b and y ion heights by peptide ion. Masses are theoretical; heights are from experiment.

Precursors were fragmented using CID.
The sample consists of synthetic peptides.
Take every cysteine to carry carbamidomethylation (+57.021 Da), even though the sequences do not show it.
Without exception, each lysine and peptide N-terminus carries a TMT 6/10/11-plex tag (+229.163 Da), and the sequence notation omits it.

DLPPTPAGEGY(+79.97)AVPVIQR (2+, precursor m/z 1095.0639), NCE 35
345.197:55 = b1
416.262:13 = y3
458.281:90 = b2
515.330:1 = y4
555.334:12 = b3
606.295:1 = y10 2+
612.383:96 = y5
652.387:2 = b4
670.324:1 = y12 2+
711.451:13 = y6
718.850:3 = y13 2+
753.434:45 = b5
769.374:3 = y14 2+
782.488:12 = y7
817.901:12 = y15 2+
850.487:3 = b6
866.427:72 = y16 2+
921.524:17 = b7
922.969:15 = y17 2+
978.546:8 = b8
1025.518:5 = y8
1082.539:20 = y9
1107.588:17 = b9
1164.610:3 = b10
1211.582:2 = y10
1268.604:29 = y11
1339.641:15 = y12
1407.640:6 = b11
1436.693:78 = y13
1478.677:9 = b12
1537.741:24 = y14
1577.745:70 = b13
1634.794:37 = y15
1731.847:100 = y16
1773.866:12 = b15
1844.931:20 = y17
1886.950:7 = b16

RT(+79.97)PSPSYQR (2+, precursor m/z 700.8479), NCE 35
303.178:5 = y2
369.182:1 = y6 2+
376.189:11 = b4 2+
386.271:9 = b1
424.715:1 = b5 2+
466.241:6 = y3
468.231:4 = b6 2+
508.216:1 = y8 2+
549.763:3 = b7 2+
553.273:2 = y4
567.285:7 = b2
613.792:7 = b8 2+
650.326:39 = y5
664.338:5 = b3
737.358:1 = y6
751.370:6 = b4
834.410:100 = y7
1015.424:6 = y8
1098.518:2 = b7
1226.577:8 = b8

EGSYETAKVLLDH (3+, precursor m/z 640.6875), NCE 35
271.104:5 = y2
384.188:3 = y3
477.303:1 = y6 2+
497.272:4 = y4
503.266:2 = b3
512.821:3 = y7 2+
563.345:5 = y8 2+
596.340:7 = y5
627.866:5 = y9 2+
662.861:16 = b8 2+
666.330:2 = b4
712.395:23 = b9 2+
752.914:2 = y11 2+
768.937:30 = b10 2+
781.425:2 = y12 2+
795.372:6 = b5
825.479:34 = b11 2+
882.993:100 = b12 2+
896.420:1 = b6
953.598:1 = y6
1125.683:3 = y8

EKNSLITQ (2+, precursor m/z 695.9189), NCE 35
248.124:7 = y2
359.213:3 = b1
459.276:12 = b4 2+
474.292:1 = y4
515.818:62 = b5 2+
516.816:4 = y7 2+
561.324:2 = y5
572.361:100 = b6 2+
622.884:56 = b7 2+
675.367:11 = y6
716.471:1 = b2
830.514:3 = b3
917.546:2 = b4
1030.630:8 = b5
1032.625:5 = y7
1143.714:15 = b6
1244.761:3 = b7

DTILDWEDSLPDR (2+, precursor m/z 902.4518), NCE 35
345.197:18 = b1
387.199:4 = y3
416.196:11 = y7 2+
446.245:14 = b2
500.283:4 = y4
559.329:12 = b3
587.315:82 = y5
672.413:18 = b4
702.342:12 = y6
730.357:7 = y12 2+
787.440:100 = b5
831.384:23 = y7
973.519:4 = b6
1017.464:68 = y8
1102.562:5 = b7
1132.491:12 = y9
1217.589:58 = b8
1245.575:11 = y10
1304.621:5 = b9
1358.659:2 = y11
1417.705:7 = b10
1629.785:18 = b12

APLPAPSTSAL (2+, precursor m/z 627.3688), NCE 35
301.207:9 = b1
511.344:47 = b3
575.304:76 = y6
608.397:3 = b4
679.434:100 = b5
743.393:44 = y8
863.519:6 = b7
953.530:15 = y10
964.567:6 = b8
1051.599:3 = b9

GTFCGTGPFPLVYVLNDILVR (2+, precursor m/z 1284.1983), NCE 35
387.271:9 = y3
388.239:12 = b2
500.355:49 = y4
535.308:21 = b3
602.358:21 = y10 2+
615.382:11 = y5
658.900:21 = y11 2+
695.338:26 = b4
707.427:4 = y12 2+
729.425:28 = y6
752.360:25 = b5
780.961:5 = y13 2+
829.487:30 = y14 2+
842.509:39 = y7
853.408:47 = b6
857.998:9 = y15 2+
908.522:14 = y16 2+
910.429:58 = b7
937.033:14 = y17 2+
941.578:63 = y8
1007.482:44 = b8
1017.048:5 = y18 2+
1090.582:11 = y19 2+
1104.641:56 = y9
1141.106:14 = y20 2+
1154.550:100 = b9
1203.710:37 = y10
1251.603:12 = b10
1316.794:11 = y11
1364.687:32 = b11
1413.846:65 = y12
1463.755:32 = b12
1560.915:9 = y13
1626.819:16 = b13
1657.968:21 = y14
1714.989:33 = y15
1725.887:21 = b14
1816.037:5 = y16
1838.971:5 = b15
1873.058:19 = y17
1953.014:12 = b16

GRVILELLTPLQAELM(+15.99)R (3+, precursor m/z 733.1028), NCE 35
435.238:6 = y3
449.290:17 = b6 2+
487.260:17 = y8 2+
505.832:28 = b7 2+
562.374:61 = b8 2+
612.898:100 = b9 2+
635.318:11 = y5
655.445:6 = b4
661.424:6 = b10 2+
715.390:22 = y12 2+
717.966:17 = b11 2+
763.377:11 = y6
781.995:17 = b12 2+
817.514:11 = b13 2+
876.461:11 = y7
882.035:28 = b14 2+
897.572:6 = b6
938.577:6 = b15 2+
973.514:44 = y8
1010.656:22 = b7
1012.095:11 = b16 2+
1074.561:11 = y9
1123.740:11 = b8
1224.788:17 = b9